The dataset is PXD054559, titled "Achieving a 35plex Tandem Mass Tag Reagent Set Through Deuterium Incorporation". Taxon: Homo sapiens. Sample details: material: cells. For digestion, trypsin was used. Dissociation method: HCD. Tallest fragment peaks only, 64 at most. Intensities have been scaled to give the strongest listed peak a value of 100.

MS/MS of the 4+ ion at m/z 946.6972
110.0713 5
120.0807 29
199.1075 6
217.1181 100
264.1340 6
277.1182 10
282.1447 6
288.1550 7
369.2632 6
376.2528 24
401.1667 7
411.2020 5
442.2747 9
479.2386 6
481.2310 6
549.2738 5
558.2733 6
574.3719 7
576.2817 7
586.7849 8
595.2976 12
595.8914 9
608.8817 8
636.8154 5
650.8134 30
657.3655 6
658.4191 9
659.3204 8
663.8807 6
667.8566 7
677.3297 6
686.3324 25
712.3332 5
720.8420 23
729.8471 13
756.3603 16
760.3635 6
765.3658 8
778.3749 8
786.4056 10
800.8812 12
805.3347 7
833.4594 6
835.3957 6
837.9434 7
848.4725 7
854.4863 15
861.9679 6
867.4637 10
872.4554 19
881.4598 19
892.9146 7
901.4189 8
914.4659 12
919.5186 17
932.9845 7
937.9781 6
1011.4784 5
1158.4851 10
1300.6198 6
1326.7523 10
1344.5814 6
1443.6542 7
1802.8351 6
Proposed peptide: (+304.21)-HSQEQGSGGQASAASNPPSFFTTPTSDGAFELAPT
Probability correct: 90%
Elemental formula: C157[13C]7H244N42[15N]2O59
Bond coverage: 14 of 34
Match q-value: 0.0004
Protein's organism: Homo sapiens
Assignments:
- immonium H, 110.0713
- immonium F, 120.0807
- y2-H2O, 199.1075
- y2, 217.1181
- int(PPS-H2O), 264.1340
- int(FE), 277.1182
- int(PPS), 282.1447
- y3, 288.1550
- int(PTSD), 401.1667
- b1, 442.2747
- b8-H2O^2, 549.2738
- b8^2, 558.2733
- int(PPSFF), 576.2817
- b9^2, 586.7849
- b10^2, 650.8134
- b3, 657.3655
- b11-H2O^2, 677.3297
- b11^2, 686.3324
- b12-H2O^2, 720.8420
- b12^2, 729.8471
- b13-H2O^2, 756.3603
- b13^2, 765.3658
- b4, 786.4056
- b14^2, 800.8812
- b15-H2O^2, 835.3957
- b16-NH3^2, 892.9146
- b16^2, 901.4189
- b5, 914.4659
- b10, 1300.6198